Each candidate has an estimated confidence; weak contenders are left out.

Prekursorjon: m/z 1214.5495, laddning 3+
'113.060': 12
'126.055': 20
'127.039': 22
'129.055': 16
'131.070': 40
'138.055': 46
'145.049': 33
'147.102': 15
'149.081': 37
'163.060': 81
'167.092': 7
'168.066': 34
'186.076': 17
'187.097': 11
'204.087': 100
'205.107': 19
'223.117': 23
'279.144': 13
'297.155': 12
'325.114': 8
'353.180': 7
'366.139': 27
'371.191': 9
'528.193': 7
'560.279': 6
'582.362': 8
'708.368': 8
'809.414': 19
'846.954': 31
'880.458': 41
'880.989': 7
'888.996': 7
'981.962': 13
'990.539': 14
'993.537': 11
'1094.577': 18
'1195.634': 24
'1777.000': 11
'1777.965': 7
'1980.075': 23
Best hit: ILQN[+1864.6342]LTTLATNNGYIK
Match probability: 0.90
Formula: C149H249N23O80
Theoretical neutral mass: 3640.6123 Da
Bond coverage: 6 of 15
Organism: Homo sapiens
Neutral mass: 3640.627 Da
Labelled peaks:
  138.055 HexNAc fragment oxonium
  168.066 HexNAc-2H2O oxonium
  186.076 HexNAc-H2O oxonium
  204.087 HexNAc oxonium
  366.139 HexHexNAc oxonium
  528.193 Hex2HexNAc oxonium
  582.362 b5
  708.368 y6
  809.414 y7
  880.458 y8
  888.996 Y0 2+
  990.539 Y1 2+
  993.537 y9
  1094.577 y10
  1195.634 y11
  1777.000 Y0
  1980.075 Y1

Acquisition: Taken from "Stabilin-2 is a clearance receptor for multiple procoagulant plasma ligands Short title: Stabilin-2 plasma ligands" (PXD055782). organism=Homo sapiens. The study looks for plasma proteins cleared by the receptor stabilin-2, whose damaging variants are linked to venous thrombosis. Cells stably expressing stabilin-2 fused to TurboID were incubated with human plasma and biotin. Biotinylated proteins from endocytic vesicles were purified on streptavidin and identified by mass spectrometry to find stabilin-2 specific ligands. Conditions of this sample: material: cultured cells incubated with human plasma; treatment: human plasma and biotin (TurboID proximity labeling); extract: streptavidin pull-down of biotinylated proteins. Cleavage enzyme: trypsin. Fragmentation was carried out by HCD, with Q Exactive as the instrument.